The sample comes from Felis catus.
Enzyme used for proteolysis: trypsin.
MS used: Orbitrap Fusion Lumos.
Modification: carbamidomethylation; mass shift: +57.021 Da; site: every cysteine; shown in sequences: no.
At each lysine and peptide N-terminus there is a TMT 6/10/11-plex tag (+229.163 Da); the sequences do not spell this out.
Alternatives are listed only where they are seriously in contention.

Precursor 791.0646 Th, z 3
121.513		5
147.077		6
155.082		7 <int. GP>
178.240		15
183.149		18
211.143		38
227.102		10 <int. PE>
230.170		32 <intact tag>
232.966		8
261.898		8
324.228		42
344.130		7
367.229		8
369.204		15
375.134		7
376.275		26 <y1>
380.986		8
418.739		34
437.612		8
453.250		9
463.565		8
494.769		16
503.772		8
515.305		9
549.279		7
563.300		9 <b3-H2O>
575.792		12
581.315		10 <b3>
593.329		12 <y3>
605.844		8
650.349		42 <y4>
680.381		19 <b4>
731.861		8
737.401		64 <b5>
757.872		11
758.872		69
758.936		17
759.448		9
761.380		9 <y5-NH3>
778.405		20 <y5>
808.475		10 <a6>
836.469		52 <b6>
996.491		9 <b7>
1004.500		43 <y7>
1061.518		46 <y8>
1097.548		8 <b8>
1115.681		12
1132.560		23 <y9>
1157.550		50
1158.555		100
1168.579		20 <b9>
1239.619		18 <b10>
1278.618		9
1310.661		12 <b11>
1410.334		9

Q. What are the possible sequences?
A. TYSVGVCTAAAGPEQGGCK (99%)

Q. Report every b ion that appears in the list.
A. b3, b4, b5, b6, b7, b8, b9, b10 and b11.